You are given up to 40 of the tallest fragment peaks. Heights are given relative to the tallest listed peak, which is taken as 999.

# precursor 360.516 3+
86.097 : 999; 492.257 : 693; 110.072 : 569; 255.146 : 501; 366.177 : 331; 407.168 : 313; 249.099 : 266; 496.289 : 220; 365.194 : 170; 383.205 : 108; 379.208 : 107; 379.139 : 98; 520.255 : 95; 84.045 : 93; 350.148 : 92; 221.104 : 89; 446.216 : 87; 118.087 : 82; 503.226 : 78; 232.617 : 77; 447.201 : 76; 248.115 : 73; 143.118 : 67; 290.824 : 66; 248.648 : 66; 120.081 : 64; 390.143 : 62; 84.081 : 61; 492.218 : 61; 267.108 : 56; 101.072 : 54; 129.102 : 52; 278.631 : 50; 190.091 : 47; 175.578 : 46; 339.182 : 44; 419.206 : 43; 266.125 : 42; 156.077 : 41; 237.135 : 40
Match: M(ox)EHGIIQHV, probability 99%
Elemental formula: C46H74N14O14S
Monoisotopic mass: 1078.5230 Da
Matched intensity: 69%
Backbone bonds with an ion: 4 of 8
From protein: DEP domain-containing mTOR-interacting protein (DEPTOR, Q8TB45)
Taxon: Homo sapiens
Neutral mass: 1078.526 Da
Residues whose order the peaks leave open: M1-I5
Marked peaks:
86.097 : 999 imm L/I; 492.257 : 693 unassigned; 110.072 : 569 imm H; 255.146 : 501 y2+; 366.177 : 331 y3-NH3+; 407.168 : 313 b4-CH4SO+; 249.099 : 266 int. EH-H2O; 496.289 : 220 y4+; 365.194 : 170 y3-H2O+; 383.205 : 108 y3+; 379.208 : 107 int. IQH; 379.139 : 98 unassigned; 520.255 : 95 b5-CH4SO+; 84.045 : 93 imm E-H2O; 350.148 : 92 b3-CH4SO+; 221.104 : 89 unassigned; 446.216 : 87 unassigned; 118.087 : 82 y1+; 503.226 : 78 unassigned; 232.617 : 77 unassigned; 447.201 : 76 unassigned; 248.115 : 73 unassigned; 143.118 : 67 unassigned; 290.824 : 66 unassigned; 248.648 : 66 y4++; 120.081 : 64 unassigned; 390.143 : 62 unassigned; 84.081 : 61 unassigned; 492.218 : 61 unassigned; 267.108 : 56 int. EH; 101.072 : 54 imm Q; 129.102 : 52 unassigned; 278.631 : 50 unassigned; 190.091 : 47 unassigned; 175.578 : 46 unassigned; 339.182 : 44 p-CH4SO+++; 419.206 : 43 unassigned; 266.125 : 42 int. QH; 156.077 : 41 unassigned; 237.135 : 40 y2-H2O+

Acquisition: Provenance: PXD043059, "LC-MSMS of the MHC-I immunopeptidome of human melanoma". The sample derives from Homo sapiens. Recorded for this sample: extract: MHC class I immunoprecipitated peptides. Measurement was carried out with no protease digestion. Acquired on orbitrap.